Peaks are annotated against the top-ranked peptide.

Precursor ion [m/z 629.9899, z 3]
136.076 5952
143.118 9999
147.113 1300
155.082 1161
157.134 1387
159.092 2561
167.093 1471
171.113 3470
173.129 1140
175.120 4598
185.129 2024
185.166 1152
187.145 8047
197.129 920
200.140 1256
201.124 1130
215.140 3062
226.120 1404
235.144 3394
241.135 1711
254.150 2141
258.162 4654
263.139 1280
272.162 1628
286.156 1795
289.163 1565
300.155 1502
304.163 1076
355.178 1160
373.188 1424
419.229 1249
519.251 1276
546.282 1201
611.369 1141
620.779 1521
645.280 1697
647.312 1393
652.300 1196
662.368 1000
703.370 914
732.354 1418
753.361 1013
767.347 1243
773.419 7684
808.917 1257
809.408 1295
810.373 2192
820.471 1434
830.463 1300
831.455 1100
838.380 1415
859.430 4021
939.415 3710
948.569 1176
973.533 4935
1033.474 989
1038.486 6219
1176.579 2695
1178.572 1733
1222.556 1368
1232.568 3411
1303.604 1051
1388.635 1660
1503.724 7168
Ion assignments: 175.120 is y(1) +R | 289.163 is y(2) +N | 519.251 is y(4) +TE | 647.312 is y(5) +Q | 810.373 is y(6) +Y | 939.415 is y(7) +E | 1038.486 is y(8) +V | 1232.568 is y(9) +H(cam) | 1303.604 is y(10) +A | 652.300 is y(10)^2 | 1503.724 is y(12) +SI | 859.430 is y(14)^2 +TI | 171.113 is b(2) +GI | 272.162 is b(3) +T | 254.150 is b(3)-18 | 143.118 is a(2) | 157.134 is int. IA-28 | 173.129 is int. IS-28 | 185.129 is int. IA | 187.145 is int. IT-28 | 197.129 is int. IT-18 | 201.124 is int. IS | 215.140 is int. IT | 136.076 is immonium Y
Candidate peptides:
1) GITISIAH(cam)VEYQTENR (0.90)
Mods: carbamidomethylation on H8; Precursor error: -0.4 ppm; Explained intensity: 53%; Cleavages seen: 12 of 15; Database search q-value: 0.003; Protein match: Elongation factor Tu (tuf2, A0ABY3Z539); Protein's organism: Streptomyces rimosus

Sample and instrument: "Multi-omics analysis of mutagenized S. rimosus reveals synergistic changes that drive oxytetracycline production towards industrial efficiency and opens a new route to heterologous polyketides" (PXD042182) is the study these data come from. The sample analysed here came from Streptomyces rimosus subsp. rimosus. Cleaved with trypsin. Instrument for these spectra: Q Exactive HF. Peaks come from MaxQuant's processed lists, in which most multiply charged fragments are given as 1+.